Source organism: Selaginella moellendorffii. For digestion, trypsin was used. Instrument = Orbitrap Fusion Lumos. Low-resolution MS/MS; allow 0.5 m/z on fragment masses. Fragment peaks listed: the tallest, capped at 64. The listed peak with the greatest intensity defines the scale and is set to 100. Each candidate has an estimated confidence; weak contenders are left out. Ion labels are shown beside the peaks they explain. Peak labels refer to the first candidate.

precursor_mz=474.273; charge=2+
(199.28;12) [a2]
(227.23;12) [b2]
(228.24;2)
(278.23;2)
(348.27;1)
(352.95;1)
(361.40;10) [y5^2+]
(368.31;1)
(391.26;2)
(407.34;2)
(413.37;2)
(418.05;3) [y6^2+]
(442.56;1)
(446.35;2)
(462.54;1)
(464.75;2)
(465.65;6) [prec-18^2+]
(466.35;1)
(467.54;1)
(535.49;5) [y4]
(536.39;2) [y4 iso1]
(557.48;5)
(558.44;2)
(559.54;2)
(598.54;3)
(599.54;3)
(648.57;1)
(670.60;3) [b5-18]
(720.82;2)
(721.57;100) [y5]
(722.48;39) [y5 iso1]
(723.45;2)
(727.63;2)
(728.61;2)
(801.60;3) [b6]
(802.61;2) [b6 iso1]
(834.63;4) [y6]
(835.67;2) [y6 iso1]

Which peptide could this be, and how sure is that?
IIWQM(ox)IK (0.99)

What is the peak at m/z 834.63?
m/z 834.63 is due to y6, that is, the last 6 residues (IWQMIK), charge 1+.

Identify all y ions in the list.
y4, y5 and y6.

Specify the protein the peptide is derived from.
Isocitrate dehydrogenase [NADP] (SELMODRAFT_268459, D8SDL9), residues 23 to 29; number of other genes with the same peptide: 1.